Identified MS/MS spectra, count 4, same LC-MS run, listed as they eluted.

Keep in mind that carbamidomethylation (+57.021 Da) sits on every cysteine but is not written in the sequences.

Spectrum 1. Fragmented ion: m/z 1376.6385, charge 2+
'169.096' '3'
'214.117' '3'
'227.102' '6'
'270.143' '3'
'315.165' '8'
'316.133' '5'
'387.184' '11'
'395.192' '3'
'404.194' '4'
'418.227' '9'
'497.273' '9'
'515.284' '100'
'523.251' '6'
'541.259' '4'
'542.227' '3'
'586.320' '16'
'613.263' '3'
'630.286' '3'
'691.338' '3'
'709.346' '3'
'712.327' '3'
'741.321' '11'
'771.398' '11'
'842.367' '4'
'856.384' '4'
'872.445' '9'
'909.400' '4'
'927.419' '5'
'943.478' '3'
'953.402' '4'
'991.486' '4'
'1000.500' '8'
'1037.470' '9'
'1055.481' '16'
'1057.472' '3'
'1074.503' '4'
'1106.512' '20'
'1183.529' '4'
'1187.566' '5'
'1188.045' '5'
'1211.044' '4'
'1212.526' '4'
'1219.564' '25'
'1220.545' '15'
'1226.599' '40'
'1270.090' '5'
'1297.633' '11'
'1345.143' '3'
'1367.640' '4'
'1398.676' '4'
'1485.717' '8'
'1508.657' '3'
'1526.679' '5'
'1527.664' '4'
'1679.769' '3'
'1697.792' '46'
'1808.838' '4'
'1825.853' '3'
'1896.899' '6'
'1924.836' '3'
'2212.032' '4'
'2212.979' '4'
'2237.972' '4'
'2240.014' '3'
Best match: AAATPEPAM[Oxidation]AQPDSTAPEGATGQAPPSSK
Posterior probability: 99%
Other possibilities: none close
Modifications: oxidation on M9 | Organism: Homo sapiens | Measured neutral mass: 2751.262 Da
Fragment assignments: int. PA (169.096), b3 (214.117), int. PE (227.102), int. ATP (270.143), b4 (315.165), int. PAM[Oxidation] (316.133), int. PEPA (395.192), y4 (418.227), y5-18 (497.273), y5 (515.284), b6-18 (523.251), b6 (541.259), int. PEPAM[Oxidation] (542.227), y6 (586.320), int. PEPAM[Oxidation]A (613.263), b8-18 (691.338), b8 (709.346), y8 (771.398), b9 (856.384), y9 (872.445), b10-18 (909.400), b10 (927.419), y10 (943.478), b11-64 (991.486), y11 (1000.500), b11-18 (1037.470), b11 (1055.481), y23^2 (1106.512), y25-64^2 (1187.566), y25-17^2 (1211.044), y25^2 (1219.564), y13 (1226.599), y26^2 (1270.090), y14 (1297.633), parent-18^2 (1367.640), y15 (1398.676), y16 (1485.717), b16-18 (1508.657), b16 (1526.679), y18-18 (1679.769), y18 (1697.792), y19-17 (1808.838), y19 (1825.853), y20 (1896.899), y23 (2212.032), b24 (2237.972)

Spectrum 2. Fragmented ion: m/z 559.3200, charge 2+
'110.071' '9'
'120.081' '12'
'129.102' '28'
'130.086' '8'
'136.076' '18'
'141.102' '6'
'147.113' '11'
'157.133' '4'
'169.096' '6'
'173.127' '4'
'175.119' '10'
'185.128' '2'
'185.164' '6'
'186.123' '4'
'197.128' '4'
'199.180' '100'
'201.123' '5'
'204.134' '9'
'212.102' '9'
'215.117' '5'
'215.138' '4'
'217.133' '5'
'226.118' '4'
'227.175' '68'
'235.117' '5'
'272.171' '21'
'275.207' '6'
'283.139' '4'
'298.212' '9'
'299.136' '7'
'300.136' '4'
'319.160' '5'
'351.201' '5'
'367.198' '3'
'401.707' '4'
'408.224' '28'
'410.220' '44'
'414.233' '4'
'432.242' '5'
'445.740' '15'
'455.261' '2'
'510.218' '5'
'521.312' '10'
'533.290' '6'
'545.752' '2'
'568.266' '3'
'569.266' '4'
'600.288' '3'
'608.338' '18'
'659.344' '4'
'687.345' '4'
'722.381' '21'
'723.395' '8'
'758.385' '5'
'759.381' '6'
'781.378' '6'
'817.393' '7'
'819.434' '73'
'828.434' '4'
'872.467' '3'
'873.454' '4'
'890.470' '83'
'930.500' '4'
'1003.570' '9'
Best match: IIAPNSIGFGK selected as M+1
Posterior probability: 90%
Other possibilities: none close
Modifications: none | Organism: Homo sapiens | Measured neutral mass: 1116.625 Da (M+1 peak)
Fragment assignments: immonium F (120.081), y1-18 (129.102), y1-17 (130.086), int. AP-28 (141.102), y1 (147.113), int. IA-28 (157.133), int. AP (169.096), int. SI-28 (173.127), int. IA (185.128), y2-18 (186.123), a2 (199.180), int. SI (201.123), y2 (204.134), int. PN (212.102), b2 (227.175), int. APN (283.139), b3 (298.212), int. PNS (299.136), y3 (351.201), y8-17^2 (401.707), y4 (408.224), y8^2 (410.220), y9^2 (445.740), y5 (521.312), y6 (608.338), y7 (722.381), y8 (819.434), y9-18 (872.467), y9 (890.470)

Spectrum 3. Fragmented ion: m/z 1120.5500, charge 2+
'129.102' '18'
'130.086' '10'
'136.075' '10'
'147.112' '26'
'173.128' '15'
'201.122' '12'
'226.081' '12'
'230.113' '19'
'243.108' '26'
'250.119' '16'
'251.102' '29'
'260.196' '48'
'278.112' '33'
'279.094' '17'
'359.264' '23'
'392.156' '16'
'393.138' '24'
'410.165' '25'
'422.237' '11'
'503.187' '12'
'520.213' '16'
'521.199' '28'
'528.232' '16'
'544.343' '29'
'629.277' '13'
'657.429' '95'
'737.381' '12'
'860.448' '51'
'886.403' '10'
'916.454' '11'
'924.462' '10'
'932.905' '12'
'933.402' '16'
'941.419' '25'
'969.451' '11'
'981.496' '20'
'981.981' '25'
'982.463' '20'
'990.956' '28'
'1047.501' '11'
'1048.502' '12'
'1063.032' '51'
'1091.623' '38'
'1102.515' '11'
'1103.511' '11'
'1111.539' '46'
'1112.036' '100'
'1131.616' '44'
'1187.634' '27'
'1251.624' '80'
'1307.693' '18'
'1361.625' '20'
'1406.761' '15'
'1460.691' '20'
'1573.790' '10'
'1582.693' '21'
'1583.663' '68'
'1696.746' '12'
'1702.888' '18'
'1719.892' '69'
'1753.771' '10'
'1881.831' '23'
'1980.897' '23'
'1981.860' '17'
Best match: N[Deamidated]YNQPSEVTDRYDLGQVIK
Posterior probability: 95%
Other possibilities: none close
Modifications: deamidation on N1 | Organism: Homo sapiens | Measured neutral mass: 2239.085 Da
Fragment assignments: y1-18 (129.102), y1-17 (130.086), immonium Y (136.075), y1 (147.112), int. VT-28 (173.128), int. VT (201.122), int. NQ (243.108), int. YN-28 (250.119), a2 (251.102), y2 (260.196), int. YN (278.112), b2 (279.094), y3 (359.264), b3 (393.138), b4-18 (503.187), b4 (521.199), y5 (544.343), int. PSEVTD (629.277), y6 (657.429), y15^2 (860.448), y16^2 (924.462), b16-17^2 (932.905), b8 (933.402), b16^2 (941.419), y17^2 (981.496), b17^2 (990.956), b18^2 (1047.501), y18^2 (1063.032), y9 (1091.623), parent-18^2 (1111.539), parent-17^2 (1112.036), y11 (1307.693), y12 (1406.761), b13 (1583.663), b14 (1696.746), y15-17 (1702.888), y15 (1719.892), b15 (1753.771), b16 (1881.831), b17 (1980.897)

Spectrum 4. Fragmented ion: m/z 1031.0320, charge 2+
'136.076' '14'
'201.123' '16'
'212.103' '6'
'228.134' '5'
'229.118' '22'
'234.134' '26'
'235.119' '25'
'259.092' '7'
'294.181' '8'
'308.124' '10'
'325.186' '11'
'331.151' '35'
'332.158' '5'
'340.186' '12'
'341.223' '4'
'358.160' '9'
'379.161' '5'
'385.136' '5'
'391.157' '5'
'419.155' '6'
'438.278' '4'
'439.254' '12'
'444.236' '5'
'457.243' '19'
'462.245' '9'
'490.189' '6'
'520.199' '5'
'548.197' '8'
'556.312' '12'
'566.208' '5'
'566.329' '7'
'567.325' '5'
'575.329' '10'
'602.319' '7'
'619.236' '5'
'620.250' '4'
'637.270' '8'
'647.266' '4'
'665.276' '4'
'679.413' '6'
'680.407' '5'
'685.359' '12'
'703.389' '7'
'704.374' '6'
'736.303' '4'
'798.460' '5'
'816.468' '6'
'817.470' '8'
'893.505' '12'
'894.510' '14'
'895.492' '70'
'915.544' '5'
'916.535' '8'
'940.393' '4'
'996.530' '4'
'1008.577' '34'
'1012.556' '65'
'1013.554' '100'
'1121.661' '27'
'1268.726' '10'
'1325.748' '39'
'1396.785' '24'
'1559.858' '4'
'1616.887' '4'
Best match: VEESGYAGFILPIEVYFK
Posterior probability: 99%
Other possibilities: none close
Modifications: none | Organism: Homo sapiens | Measured neutral mass: 2060.049 Da
Fragment assignments: immonium Y (136.076), a2 (201.123), b2 (229.118), y2 (294.181), int. SGY (308.124), int. PIE (340.186), b3 (358.160), int. SGYA (379.161), int. PIEV (439.254), y3 (457.243), y4 (556.312), int. PIEVY (602.319), b6-18 (647.266), b6 (665.276), y5 (685.359), y7 (895.492), y8 (1008.577), y9 (1121.661), y10 (1268.726), y11 (1325.748), y12 (1396.785), y13 (1559.858)

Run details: The sample analysed here came from Homo sapiens. Proteolysis: trypsin. Dissociation method: HCD.